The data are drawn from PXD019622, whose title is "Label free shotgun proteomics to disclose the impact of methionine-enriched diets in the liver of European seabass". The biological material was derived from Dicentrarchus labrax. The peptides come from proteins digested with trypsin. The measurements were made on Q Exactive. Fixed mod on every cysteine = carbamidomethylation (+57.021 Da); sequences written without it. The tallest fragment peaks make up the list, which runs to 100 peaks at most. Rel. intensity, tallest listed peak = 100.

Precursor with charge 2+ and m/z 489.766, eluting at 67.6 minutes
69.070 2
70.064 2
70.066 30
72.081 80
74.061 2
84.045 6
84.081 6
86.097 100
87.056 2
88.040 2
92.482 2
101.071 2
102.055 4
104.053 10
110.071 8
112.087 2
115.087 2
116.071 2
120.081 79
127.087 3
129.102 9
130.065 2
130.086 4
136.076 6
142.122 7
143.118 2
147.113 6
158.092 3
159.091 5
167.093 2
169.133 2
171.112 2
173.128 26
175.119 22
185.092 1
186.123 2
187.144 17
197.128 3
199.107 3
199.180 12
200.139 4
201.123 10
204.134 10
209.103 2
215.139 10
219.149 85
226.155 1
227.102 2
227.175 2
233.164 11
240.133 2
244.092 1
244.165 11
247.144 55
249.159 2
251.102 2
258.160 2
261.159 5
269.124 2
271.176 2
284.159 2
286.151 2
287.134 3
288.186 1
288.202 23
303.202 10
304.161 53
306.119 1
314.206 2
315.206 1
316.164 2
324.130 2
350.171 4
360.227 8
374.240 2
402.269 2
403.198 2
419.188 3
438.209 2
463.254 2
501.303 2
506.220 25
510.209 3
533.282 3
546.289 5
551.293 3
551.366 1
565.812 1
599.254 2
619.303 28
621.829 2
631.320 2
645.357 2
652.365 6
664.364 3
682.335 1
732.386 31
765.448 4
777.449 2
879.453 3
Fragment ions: 72.081 -> imm. V; 84.045 -> imm. E-H2O; 86.097 -> imm. L/I; 88.040 -> imm. D; 102.055 -> imm. E; 112.087 -> imm. R-NH3; 120.081 -> imm. F; 158.092 -> y1-NH3; 173.128 -> int. IS-CO; 175.119 -> y1; 199.180 -> int. LI-CO; 201.123 -> int. IS; 219.149 -> a2; 227.175 -> int. LI; 233.164 -> int. FL-CO; 247.144 -> b2; 261.159 -> int. FL; 286.151 -> y2-H2O; 287.134 -> y2-NH3; 304.161 -> y2; 314.206 -> int. LIS; 360.227 -> b3; 419.188 -> y3; 506.220 -> y4; 619.303 -> y5; 732.386 -> y6; 879.453 -> y7
Potential peptides:
#1 VFLISDER	very high
PTMs: none; Formula: C44H71N11O14; Theoretical neutral mass: 977.5182 Da; Share of listed intensity explained: 69%; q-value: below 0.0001; Observed mass: 977.517 Da; Residues the ladder does not order: none
Further peaks fit a co-eluting peptide: ITISYVVGK (2+), giving 147.113 -> y1; 204.134 -> y2; 215.139 -> b2; 303.202 -> y3; 402.269 -> y4; 652.365 -> y6; 765.448 -> y7